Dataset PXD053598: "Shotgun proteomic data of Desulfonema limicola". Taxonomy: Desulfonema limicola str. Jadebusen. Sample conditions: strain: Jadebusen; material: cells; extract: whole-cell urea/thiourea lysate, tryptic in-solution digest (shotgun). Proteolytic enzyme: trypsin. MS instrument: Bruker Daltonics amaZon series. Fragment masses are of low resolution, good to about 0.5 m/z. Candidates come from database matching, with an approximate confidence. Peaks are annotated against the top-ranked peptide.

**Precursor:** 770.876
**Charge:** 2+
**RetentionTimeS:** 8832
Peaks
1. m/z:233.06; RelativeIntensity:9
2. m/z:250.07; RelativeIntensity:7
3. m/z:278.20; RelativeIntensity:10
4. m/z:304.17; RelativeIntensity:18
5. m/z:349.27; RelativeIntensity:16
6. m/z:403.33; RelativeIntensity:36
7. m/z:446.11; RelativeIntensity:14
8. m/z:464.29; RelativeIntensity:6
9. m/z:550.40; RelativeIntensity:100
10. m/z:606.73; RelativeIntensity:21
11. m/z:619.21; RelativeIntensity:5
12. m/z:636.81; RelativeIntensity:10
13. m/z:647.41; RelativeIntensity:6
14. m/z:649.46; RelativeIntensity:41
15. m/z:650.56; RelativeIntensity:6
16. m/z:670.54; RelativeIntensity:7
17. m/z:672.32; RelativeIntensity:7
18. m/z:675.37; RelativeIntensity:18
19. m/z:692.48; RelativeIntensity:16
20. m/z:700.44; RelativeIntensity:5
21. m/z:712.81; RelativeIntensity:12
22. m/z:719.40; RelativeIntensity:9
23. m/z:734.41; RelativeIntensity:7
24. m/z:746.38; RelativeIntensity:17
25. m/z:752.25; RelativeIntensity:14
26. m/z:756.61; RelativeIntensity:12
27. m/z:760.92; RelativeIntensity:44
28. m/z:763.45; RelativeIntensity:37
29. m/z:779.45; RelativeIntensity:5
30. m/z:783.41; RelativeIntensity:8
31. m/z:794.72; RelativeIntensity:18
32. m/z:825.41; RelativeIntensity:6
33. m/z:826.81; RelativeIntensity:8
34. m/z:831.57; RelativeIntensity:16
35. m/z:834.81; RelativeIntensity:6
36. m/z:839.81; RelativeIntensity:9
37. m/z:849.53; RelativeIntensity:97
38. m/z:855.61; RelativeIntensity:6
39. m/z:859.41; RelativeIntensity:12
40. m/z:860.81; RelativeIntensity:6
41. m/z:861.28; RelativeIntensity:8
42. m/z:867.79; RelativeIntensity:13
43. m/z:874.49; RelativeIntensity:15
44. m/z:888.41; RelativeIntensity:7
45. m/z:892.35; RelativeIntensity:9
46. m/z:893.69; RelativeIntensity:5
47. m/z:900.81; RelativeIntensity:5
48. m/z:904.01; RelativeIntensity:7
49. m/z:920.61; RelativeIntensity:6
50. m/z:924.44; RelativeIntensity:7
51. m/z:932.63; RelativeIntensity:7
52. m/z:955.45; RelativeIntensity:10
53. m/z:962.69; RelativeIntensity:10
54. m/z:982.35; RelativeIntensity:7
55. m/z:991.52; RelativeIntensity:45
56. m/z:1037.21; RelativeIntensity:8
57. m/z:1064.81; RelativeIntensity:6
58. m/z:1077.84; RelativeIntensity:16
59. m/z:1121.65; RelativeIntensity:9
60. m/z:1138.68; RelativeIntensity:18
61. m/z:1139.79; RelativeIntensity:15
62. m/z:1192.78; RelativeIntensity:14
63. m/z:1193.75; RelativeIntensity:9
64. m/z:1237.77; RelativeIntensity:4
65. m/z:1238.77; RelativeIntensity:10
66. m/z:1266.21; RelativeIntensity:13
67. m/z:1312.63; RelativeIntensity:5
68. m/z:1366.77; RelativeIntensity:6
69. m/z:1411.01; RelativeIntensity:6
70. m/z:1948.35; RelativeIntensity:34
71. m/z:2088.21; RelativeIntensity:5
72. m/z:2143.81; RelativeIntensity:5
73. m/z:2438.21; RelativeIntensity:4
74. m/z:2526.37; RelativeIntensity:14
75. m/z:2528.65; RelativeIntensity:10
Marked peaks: 550.40 -> y4, 849.53 -> y7, 991.52 -> b9, 649.46 -> y5, 763.45 -> b7, 403.33 -> y3, 304.17 -> y2, 1138.68 -> b10, 675.37 -> b6-NH3, 746.38 -> b7-NH3, 692.48 -> b6, 831.57 -> y7-H2O, 1077.84 -> y9, 349.27 -> b3, 1139.79 -> b10 M+1, 874.49 -> b8-H2O, 1192.78 -> y10, 278.20 -> b2, 962.69 -> y8, 892.35 -> b8, 1121.65 -> b10-NH3, 1193.75 -> y10 M+1, 1366.77 -> b12, 650.56 -> y5 M+1, 464.29 -> b4, 1237.77 -> b11
Best hit: NYADDLAEVFVER [99%]
Modified residues: none; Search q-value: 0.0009; Source protein: Pyruvate carboxylase subunit B, PycB-like (dnl_16480, A0A975GFN9); Location: 111-123; Protein's organism: Desulfonema limicola; Residues whose order the peaks leave open: N1-Y2